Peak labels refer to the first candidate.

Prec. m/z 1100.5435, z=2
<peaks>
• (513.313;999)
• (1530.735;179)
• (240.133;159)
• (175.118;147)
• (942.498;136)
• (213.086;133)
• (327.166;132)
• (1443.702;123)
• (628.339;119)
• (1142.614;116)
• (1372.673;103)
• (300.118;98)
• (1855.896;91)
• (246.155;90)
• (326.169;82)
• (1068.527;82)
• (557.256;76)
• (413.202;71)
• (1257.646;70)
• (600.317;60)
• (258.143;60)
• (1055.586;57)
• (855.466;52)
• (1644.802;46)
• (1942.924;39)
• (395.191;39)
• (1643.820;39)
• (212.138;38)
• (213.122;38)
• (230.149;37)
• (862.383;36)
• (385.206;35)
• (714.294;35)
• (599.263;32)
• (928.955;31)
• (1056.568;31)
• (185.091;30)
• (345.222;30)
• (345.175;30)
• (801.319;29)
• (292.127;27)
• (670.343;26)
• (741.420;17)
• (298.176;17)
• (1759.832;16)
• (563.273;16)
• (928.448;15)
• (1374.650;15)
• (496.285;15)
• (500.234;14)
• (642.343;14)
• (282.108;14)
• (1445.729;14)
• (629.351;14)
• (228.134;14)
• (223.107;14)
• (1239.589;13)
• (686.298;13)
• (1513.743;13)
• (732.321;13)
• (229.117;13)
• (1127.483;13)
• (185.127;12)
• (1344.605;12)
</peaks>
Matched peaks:
y1: 175.118
y2: 246.155
y3: 345.222
y5: 513.313
y6: 628.339
y7: 741.420
y8: 855.466
y9: 942.498
y10: 1055.586
y11: 1142.614
y12: 1257.646
y13: 1372.673
y14: 1443.702
y15: 1530.735
y16: 1643.820
y18: 1855.896
y18^2+: 928.448
y19: 1942.924
b2: 258.143
b3: 345.175
b5: 557.256
b6: 670.343
y5-NH3: 496.285
b2-H2O: 240.133
b3-H2O: 327.166
b11-H2O: 1127.483
a2: 230.149
a6: 642.343
int. SP: 185.091
int. PD: 213.086
int. NL: 228.134
int. DL: 229.117
int. SPD-H2O: 282.108
int. SPD: 300.118
int. PDL: 326.169
int. SPDL: 413.202
int. PDLSAD: 599.263
y18^2+ 13C: 928.955
First choice: (+57.02)-ISSPDLSADDSLSNLDPAVAR
Chance of being right: 0.70
Measured neutral mass: 2199.072 Da

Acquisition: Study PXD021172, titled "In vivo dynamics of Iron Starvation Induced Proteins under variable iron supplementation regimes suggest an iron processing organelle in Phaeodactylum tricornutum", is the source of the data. Organism(s): Phaeodactylum tricornutum. Conditions of this sample: material: cells. Digestion of the proteins employed trypsin. Instrument: Q Exactive Plus.